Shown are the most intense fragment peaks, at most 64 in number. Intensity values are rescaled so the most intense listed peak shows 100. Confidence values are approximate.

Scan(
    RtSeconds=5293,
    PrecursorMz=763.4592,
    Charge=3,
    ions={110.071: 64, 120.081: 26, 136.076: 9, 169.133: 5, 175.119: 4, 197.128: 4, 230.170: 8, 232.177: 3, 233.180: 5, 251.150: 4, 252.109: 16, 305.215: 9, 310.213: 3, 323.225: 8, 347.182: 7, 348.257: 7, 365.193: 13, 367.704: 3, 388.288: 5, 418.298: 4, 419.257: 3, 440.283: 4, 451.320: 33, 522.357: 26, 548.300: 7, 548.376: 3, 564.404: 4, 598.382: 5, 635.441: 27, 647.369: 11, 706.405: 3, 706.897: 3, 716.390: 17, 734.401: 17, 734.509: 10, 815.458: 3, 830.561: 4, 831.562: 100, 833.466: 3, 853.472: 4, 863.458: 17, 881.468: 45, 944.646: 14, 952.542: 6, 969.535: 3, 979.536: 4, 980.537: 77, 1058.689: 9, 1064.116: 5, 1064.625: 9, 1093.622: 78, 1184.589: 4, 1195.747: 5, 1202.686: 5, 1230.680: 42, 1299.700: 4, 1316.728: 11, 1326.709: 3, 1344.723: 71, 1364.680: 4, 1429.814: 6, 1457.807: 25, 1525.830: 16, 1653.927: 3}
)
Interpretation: [+304.2071]-NEVSFVIHNLPVLAK[+304.2071]
Reliability: 99%
Theoretical neutral mass: 2287.3549 Da
Precursor error: +0.4 ppm
Intensity explained: 86%
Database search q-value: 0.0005
Protein match: Selenide, water dikinase 1 (Sephs1, A6JLZ9)
Position in protein: 284-298
Species: Rattus norvegicus
Neutral mass: 2287.356 Da
Stretches of unproven order: none
Fragment annotation:
* 451.32 = y1
* 522.36 = y2
* 635.44 = y3
* 734.51 = y4
* 831.56 = y5
* 944.65 = y6
* 1058.69 = y7
* 1195.75 = y8
* 598.38 = y8²⁺
* 419.26 = b1
* 548.30 = b2
* 647.37 = b3
* 734.40 = b4
* 881.47 = b5
* 980.54 = b6
* 1093.62 = b7
* 1230.68 = b8
* 1344.72 = b9
* 1457.81 = b10
* 1653.93 = b12
* 716.39 = b4-H2O
* 863.46 = b5-H2O
* 1326.71 = b9-H2O
* 706.41 = a4
* 853.47 = a5
* 952.54 = a6
* 1202.69 = a8
* 1316.73 = a9
* 1429.81 = a10
* 169.13 = internal PV-CO
* 197.13 = internal PV
* 251.15 = internal IH
* 252.11 = internal HN
* 310.21 = internal LPV
* 365.19 = internal IHN
* 110.07 = immonium H
* 120.08 = immonium F
* 305.22 = tag ion

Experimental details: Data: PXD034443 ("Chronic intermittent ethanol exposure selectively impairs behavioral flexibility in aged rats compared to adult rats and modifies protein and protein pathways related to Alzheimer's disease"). Source organism: Rattus norvegicus. Sample details: material: hippocampus; time: aged (70 weeks old at start); tmt mix: ethanol gavage and water gavage rats; fraction: 5. Proteins were cut into peptides with trypsin. The instrument was Q Exactive HF.